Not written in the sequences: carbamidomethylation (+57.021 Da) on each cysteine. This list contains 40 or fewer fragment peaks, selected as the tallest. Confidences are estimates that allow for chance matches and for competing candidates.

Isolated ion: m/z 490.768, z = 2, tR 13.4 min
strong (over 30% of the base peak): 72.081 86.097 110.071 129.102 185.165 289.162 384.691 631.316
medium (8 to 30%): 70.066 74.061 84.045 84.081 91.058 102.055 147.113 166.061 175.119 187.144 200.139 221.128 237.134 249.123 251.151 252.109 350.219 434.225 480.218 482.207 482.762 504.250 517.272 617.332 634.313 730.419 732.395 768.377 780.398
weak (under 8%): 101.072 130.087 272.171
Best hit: IVHNLDNR (very strong)
PTMs: none | Formula: C41H69N15O13 | Monoisotopic mass: 979.5199 Da | Explained intensity: 59% | Bonds covered: 6 of 7 | Order not shown by the fragments: L5-D6
Marked peaks:
* 175.119 = y1
* 289.162 = y2
* 517.272 = y4
* 631.316 = y5
* 768.377 = y6
* 384.691 = y6^2
* 434.225 = y7^2
* 350.219 = b3
* 185.165 = a2
* 237.134 = internal VH
* 252.109 = internal HN
* 480.218 = internal HNLD
* 72.081 = immonium V
* 86.097 = immonium L/I
* 110.071 = immonium H

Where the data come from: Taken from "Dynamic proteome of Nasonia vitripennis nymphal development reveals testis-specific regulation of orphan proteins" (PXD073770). Origin (species): Nasonia vitripennis. Protease: trypsin. Instrument for these spectra: Q Exactive HF.